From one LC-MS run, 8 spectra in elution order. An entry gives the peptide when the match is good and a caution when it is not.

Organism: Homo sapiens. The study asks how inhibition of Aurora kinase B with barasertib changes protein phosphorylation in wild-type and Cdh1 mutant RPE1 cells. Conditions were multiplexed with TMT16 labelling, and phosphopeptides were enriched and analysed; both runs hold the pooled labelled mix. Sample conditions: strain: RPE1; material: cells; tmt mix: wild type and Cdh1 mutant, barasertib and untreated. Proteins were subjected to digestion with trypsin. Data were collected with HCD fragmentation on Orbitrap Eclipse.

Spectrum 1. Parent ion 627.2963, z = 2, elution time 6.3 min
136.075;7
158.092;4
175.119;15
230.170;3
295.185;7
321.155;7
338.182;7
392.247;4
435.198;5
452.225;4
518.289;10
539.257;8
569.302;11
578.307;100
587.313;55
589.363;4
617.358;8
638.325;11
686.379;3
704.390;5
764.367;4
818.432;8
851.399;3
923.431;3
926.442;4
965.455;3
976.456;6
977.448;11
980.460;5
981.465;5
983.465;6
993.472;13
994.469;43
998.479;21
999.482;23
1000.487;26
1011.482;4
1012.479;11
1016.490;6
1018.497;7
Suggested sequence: (tmtpro)-SGS(ph)VSNYR (near certain, 98%)
Peaks accounted for:
| m/z | ion |
|---|---|
| 175.119 | y1 |
| 338.182 | y2 |
| 452.225 | y3 |
| 539.257 | y4 |
| 638.325 | y5 |
| 392.247 | b1 |
| 158.092 | y1-NH3 |
| 321.155 | y2-NH3 |
| 435.198 | y3-NH3 |
| 764.367 | y7-H3PO4 |
| 518.289 | b3-H3PO4 |
| 617.358 | b4-H3PO4 |
| 704.390 | b5-H3PO4 |
| 818.432 | b6-H3PO4 |
| 578.307 | p-H3PO4++ |
| 136.075 | imm(Y) |

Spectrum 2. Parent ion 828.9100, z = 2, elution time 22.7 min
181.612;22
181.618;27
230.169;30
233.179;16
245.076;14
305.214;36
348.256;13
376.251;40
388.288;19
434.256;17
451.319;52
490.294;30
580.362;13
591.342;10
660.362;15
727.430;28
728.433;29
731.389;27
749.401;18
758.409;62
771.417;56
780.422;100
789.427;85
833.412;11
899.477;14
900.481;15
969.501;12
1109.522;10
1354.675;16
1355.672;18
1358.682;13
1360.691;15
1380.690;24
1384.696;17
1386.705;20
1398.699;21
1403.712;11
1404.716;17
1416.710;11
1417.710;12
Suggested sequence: (tmtpro)-ANTS(ph)GDFEK(tmtpro) (near certain, 99%)
Peaks accounted for:
| m/z | ion |
|---|---|
| 451.319 | y1 |
| 580.362 | y2 |
| 727.430 | y3 |
| 899.477 | y5 |
| 376.251 | b1 |
| 490.294 | b2 |
| 591.342 | b3 |
| 660.362 | b4-H3PO4 |
| 348.256 | a1 |
| 305.214 | tag ion |
| 900.481 | y5 isotope |

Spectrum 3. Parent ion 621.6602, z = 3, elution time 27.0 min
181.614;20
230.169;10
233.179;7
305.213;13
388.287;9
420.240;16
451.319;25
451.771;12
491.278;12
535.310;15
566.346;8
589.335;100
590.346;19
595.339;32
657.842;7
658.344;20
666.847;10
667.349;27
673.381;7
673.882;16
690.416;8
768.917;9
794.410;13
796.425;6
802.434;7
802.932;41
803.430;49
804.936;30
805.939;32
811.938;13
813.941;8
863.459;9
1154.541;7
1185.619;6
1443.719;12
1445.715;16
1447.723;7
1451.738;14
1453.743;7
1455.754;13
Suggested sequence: (tmtpro)-DAVVGRPS(ph)MDK(tmtpro) (near certain, 99%)
Peaks accounted for:
| m/z | ion |
|---|---|
| 451.319 | y1 |
| 566.346 | y2 |
| 1443.719 | y10 |
| 420.240 | b1 |
| 491.278 | b2 |
| 590.346 | b3 |
| 451.771 | b6++ |
| 863.459 | y5-H3PO4 |
| 673.381 | y10-H3PO4++ |
| 657.842 | b10-H3PO4++ |
| 305.213 | tag ion |

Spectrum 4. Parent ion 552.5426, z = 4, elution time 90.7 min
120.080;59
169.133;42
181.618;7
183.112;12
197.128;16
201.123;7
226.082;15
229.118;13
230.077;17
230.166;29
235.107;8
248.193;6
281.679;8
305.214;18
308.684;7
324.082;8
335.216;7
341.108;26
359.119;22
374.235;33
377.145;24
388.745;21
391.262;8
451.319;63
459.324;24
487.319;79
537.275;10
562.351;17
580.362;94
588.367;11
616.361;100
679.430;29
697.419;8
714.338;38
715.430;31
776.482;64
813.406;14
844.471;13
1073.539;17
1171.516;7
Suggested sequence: (tmtpro)-S(ph)IEVENDFLPVEK(tmtpro) (near certain, 99%)
Peaks accounted for:
| m/z | ion |
|---|---|
| 451.319 | y1 |
| 580.362 | y2 |
| 679.430 | y3 |
| 776.482 | y4 |
| 388.745 | y4++ |
| 714.338 | b3 |
| 813.406 | b4 |
| 1171.516 | b7 |
| 562.351 | y2-H2O |
| 281.679 | y2-H2O++ |
| 487.319 | b2-H3PO4 |
| 616.361 | b3-H3PO4 |
| 715.430 | b4-H3PO4 |
| 844.471 | b5-H3PO4 |
| 1073.539 | b7-H3PO4 |
| 169.133 | int(PV-CO) |
| 197.128 | int(PV) |
| 201.123 | int(EV-CO) |
| 229.118 | int(EV) |
| 230.077 | int(ND) |
| 341.108 | int(END-H2O) |
| 359.119 | int(END) |
| 377.145 | int(NDF) |
| 120.080 | imm(F) |
| 305.214 | tag ion |

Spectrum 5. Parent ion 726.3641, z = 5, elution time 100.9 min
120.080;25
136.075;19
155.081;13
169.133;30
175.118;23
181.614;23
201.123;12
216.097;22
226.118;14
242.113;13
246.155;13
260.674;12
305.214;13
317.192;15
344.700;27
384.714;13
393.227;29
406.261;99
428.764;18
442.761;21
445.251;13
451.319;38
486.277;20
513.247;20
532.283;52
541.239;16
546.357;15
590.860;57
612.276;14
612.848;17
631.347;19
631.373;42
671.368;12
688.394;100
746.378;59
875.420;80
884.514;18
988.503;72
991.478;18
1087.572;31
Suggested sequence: (tmtpro)-TPQGPVSAT(ph)VEVSSPTGFAQSQVLEDVSQAAR (toss-up, 45%); or (tmtpro)-TPQGPVS(ph)ATVEVSSPTGFAQSQVLEDVSQAAR (long shot, 25%); or (tmtpro)-TPQGPVSATVEVSS(ph)PTGFAQSQVLEDVSQAAR (long shot, 10%)
These differ only in where the modification sits.
Peaks accounted for, taking the likeliest candidate:
| m/z | ion |
|---|---|
| 175.118 | y1 |
| 246.155 | y2 |
| 317.192 | y3 |
| 445.251 | y4 |
| 532.283 | y5 |
| 631.347 | y6 |
| 746.378 | y7 |
| 875.420 | y8 |
| 988.503 | y9 |
| 1087.572 | y10 |
| 406.261 | b1 |
| 631.373 | b3 |
| 688.394 | b4 |
| 884.514 | b6 |
| 671.368 | b4-NH3 |
| 155.081 | int(GP) |
| 216.097 | int(QS) |
| 226.118 | int(PQ) |
| 120.080 | imm(F) |
| 305.214 | tag ion |

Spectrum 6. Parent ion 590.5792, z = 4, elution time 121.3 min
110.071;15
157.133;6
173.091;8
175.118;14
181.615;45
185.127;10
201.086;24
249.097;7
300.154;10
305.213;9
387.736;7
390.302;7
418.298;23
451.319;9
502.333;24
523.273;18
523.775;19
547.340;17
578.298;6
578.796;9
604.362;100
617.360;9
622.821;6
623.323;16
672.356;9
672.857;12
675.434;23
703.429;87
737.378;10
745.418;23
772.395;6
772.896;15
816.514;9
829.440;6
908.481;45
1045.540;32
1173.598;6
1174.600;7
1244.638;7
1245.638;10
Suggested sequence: (tmtpro)-LEGVLAEVAQHYQDTLIR (near certain, 99%)
Peaks accounted for:
| m/z | ion |
|---|---|
| 175.118 | y1 |
| 502.333 | y4 |
| 617.360 | y5 |
| 745.418 | y6 |
| 908.481 | y7 |
| 1045.540 | y8 |
| 523.273 | y8++ |
| 1173.598 | y9 |
| 1244.638 | y10 |
| 622.821 | y10++ |
| 672.356 | y11++ |
| 772.395 | y13++ |
| 418.298 | b1 |
| 547.340 | b2 |
| 604.362 | b3 |
| 703.429 | b4 |
| 816.514 | b5 |
| 578.298 | y9-H2O++ |
| 390.302 | a1 |
| 675.434 | a4 |
| 157.133 | int(LA-CO) |
| 173.091 | int(AE-CO) |
| 185.127 | int(LA) |
| 201.086 | int(AE) |
| 300.154 | int(AEV) |
| 110.071 | imm(H) |
| 305.213 | tag ion |
| 523.775 | y8++ isotope |
| 672.857 | y11++ isotope |
| 1174.600 | y9 isotope |
| 1245.638 | y10 isotope |

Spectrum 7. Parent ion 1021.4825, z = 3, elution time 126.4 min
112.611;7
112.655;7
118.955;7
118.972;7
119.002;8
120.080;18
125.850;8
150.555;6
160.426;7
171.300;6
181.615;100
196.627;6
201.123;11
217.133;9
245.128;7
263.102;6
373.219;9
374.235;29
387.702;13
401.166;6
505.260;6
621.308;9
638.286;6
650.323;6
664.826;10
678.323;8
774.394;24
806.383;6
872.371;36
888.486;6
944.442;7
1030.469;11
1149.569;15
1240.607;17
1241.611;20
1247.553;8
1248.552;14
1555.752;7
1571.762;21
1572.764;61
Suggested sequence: (tmtpro)-S(ph)PSTDIFDMIPFSPISHQSSMPTR (very likely, 90%)
Peaks accounted for:
| m/z | ion |
|---|---|
| 373.219 | y3 |
| 678.323 | y6 |
| 806.383 | y7 |
| 1030.469 | y9 |
| 1240.607 | y11 |
| 1571.762 | y14 |
| 872.371 | b5 |
| 1247.553 | b8 |
| 638.286 | b3-H2O |
| 774.394 | b5-H3PO4 |
| 1149.569 | b8-H3PO4 |
| 401.166 | int(PSTD) |
| 650.323 | int(PISHQS) |
| 120.080 | imm(F) |
| 1241.611 | y11 isotope |

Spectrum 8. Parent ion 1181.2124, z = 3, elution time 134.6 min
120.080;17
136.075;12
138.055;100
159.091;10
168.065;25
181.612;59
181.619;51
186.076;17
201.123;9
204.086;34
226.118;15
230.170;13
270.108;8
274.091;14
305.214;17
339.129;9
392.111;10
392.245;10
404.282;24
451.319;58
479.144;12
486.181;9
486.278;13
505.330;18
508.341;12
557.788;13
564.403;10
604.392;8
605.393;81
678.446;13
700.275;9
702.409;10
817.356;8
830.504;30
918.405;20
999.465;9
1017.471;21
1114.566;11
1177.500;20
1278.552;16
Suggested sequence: (tmtpro)-SIS(ph)QDS(ph)LDELSM(ox)EDYWIELENIK(tmtpro) (long shot, 25%); or (tmtpro)-SISQDS(ph)LDELS(ph)M(ox)EDYWIELENIK(tmtpro) (long shot, 25%); or (tmtpro)-SIS(ph)QDSLDELS(ph)M(ox)EDYWIELENIK(tmtpro) (long shot, 15%); or (tmtpro)-SISQDS(ph)LDELSM(ox)EDY(ph)WIELENIK(tmtpro) (long shot, 10%)
These differ only in where the modification sits.
Peaks accounted for, taking the likeliest candidate:
| m/z | ion |
|---|---|
| 451.319 | y1 |
| 564.403 | y2 |
| 678.446 | y3 |
| 392.245 | b1 |
| 505.330 | b2 |
| 702.409 | b4-H3PO4 |
| 136.075 | imm(Y) |
| 159.091 | imm(W) |
| 305.214 | tag ion |